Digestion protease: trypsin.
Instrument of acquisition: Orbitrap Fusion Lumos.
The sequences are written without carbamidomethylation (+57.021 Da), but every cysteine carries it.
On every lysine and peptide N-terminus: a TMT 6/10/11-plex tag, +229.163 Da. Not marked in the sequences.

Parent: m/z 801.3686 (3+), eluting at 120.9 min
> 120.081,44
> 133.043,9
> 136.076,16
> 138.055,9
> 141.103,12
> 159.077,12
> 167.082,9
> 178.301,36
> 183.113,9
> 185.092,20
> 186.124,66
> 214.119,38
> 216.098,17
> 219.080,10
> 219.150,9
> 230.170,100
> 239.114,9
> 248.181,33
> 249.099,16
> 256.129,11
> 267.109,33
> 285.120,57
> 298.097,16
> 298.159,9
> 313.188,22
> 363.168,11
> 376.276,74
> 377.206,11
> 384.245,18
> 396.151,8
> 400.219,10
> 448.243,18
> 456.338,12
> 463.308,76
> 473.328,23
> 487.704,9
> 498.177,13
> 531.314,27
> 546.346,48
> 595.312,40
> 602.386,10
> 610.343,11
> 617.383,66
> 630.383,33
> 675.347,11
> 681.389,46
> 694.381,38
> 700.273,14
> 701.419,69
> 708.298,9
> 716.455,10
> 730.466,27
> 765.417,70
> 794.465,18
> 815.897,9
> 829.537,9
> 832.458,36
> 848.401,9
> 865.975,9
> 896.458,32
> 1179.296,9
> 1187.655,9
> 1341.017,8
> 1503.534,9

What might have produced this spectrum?
* M[Oxidation]AFVAMVTTACHEFFEHE 99%

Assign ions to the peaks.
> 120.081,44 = imm F
> 133.043,9 = imm C(cam)
> 136.076,16 = none
> 138.055,9 = none
> 141.103,12 = none
> 159.077,12 = none
> 167.082,9 = none
> 178.301,36 = none
> 183.113,9 = none
> 185.092,20 = none
> 186.124,66 = none
> 214.119,38 = none
> 216.098,17 = none
> 219.080,10 = none
> 219.150,9 = none
> 230.170,100 = cleaved tag
> 239.114,9 = none
> 248.181,33 = none
> 249.099,16 = none
> 256.129,11 = none
> 267.109,33 = y2-H2O
> 285.120,57 = y2
> 298.097,16 = none
> 298.159,9 = none
> 313.188,22 = none
> 363.168,11 = none
> 376.276,74 = none
> 377.206,11 = b1
> 384.245,18 = b2-CH4SO
> 396.151,8 = y3-H2O
> 400.219,10 = none
> 448.243,18 = b2
> 456.338,12 = none
> 463.308,76 = none
> 473.328,23 = none
> 487.704,9 = y7++
> 498.177,13 = internal ACHE
> 531.314,27 = b3-CH4SO
> 546.346,48 = none
> 595.312,40 = b3
> 602.386,10 = none
> 610.343,11 = none
> 617.383,66 = none
> 630.383,33 = b4-CH4SO
> 675.347,11 = none
> 681.389,46 = none
> 694.381,38 = b4
> 700.273,14 = none
> 701.419,69 = b5-CH4SO
> 708.298,9 = y5
> 716.455,10 = none
> 730.466,27 = none
> 765.417,70 = b5
> 794.465,18 = none
> 815.897,9 = none
> 829.537,9 = none
> 832.458,36 = b6-CH4SO
> 848.401,9 = none
> 865.975,9 = none
> 896.458,32 = b6
> 1179.296,9 = none
> 1187.655,9 = none
> 1341.017,8 = none
> 1503.534,9 = none

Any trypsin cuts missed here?
Zero.

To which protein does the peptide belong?
Protein S100-B (S100b, P50114), residues 75 to 92.